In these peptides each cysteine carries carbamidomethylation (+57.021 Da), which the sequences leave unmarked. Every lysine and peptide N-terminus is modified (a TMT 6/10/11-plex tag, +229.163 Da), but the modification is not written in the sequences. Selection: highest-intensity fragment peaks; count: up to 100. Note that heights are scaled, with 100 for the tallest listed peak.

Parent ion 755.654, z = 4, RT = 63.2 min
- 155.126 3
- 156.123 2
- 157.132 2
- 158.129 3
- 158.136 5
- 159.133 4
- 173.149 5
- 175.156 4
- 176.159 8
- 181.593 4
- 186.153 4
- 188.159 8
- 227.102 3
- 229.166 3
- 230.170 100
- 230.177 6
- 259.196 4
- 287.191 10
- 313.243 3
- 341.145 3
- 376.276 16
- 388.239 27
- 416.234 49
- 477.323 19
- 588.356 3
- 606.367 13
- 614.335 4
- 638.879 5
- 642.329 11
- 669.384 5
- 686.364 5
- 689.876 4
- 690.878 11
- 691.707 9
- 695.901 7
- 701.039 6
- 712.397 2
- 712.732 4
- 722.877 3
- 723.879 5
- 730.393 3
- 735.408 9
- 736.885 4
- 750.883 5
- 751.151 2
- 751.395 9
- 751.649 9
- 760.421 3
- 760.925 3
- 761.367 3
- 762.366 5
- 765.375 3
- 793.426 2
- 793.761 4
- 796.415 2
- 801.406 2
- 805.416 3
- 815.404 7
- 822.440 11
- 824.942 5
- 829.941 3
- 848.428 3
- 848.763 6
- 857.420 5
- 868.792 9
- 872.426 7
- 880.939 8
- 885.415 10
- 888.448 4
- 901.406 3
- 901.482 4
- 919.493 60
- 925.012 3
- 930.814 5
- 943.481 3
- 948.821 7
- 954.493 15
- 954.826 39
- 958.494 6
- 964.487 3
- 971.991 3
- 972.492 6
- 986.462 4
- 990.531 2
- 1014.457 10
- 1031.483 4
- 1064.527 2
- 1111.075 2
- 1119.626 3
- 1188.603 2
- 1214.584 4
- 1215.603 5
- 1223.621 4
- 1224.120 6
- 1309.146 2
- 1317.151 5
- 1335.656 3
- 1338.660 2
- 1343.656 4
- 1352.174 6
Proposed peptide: GEPENEEKEENKPSEETK
Probability: 0.99
Mods: only the fixed ones | Formula: C117[13C]16H215N27[15N]4O47 | Explained intensity: 64% | Precursor neutral mass: 3018.587 Da | Order taken from the database: P3-E4, N5-E6
Peak labels: {"int. EP": 227.102, "whole tag": 230.170, "a1": 259.196, "b1": 287.191, "int. PEN": 341.145, "y1": 376.276, "a2": 388.239, "b2": 416.234, "y2": 477.323, "y3-H2O": 588.356, "y3": 606.367, "a4": 614.335, "y7^2+": 638.879, "b4": 642.329, "y11^3+": 669.384, "b8^2+": 686.364, "y8^2+": 695.901, "b12^3+": 701.039, "y12^3+": 712.397, "y12^3+ 13C": 712.732, "int. NEEK": 730.393, "y4": 735.408, "b9^2+": 750.883, "prec-H2O^4+": 751.151, "prec-NH3^4+": 751.395, "prec-NH3^4+ 13C": 751.649, "y9^2+": 760.421, "y9^2+ 13C": 760.925, "y14^3+": 793.426, "y14^3+ 13C": 793.761, "b15^3+": 805.416, "b10^2+": 815.404, "y5": 822.440, "y10^2+": 824.942, "b16^3+": 848.428, "b16^3+ 13C": 848.763, "a6": 857.420, "y16^3+": 868.792, "b11^2+": 872.426, "b6": 885.415, "y6-H2O": 901.482, "y6": 919.493, "a7": 986.462, "b7": 1014.457}

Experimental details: This one is from Sus scrofa domesticus. Recorded for this sample: material: lung tissue; tmt mix: control and hydrogen sulfide inhalation lung samples; fraction: fraction 4. Proteolysis: trypsin. MS/MS on Orbitrap Fusion Lumos, fragmentation by HCD.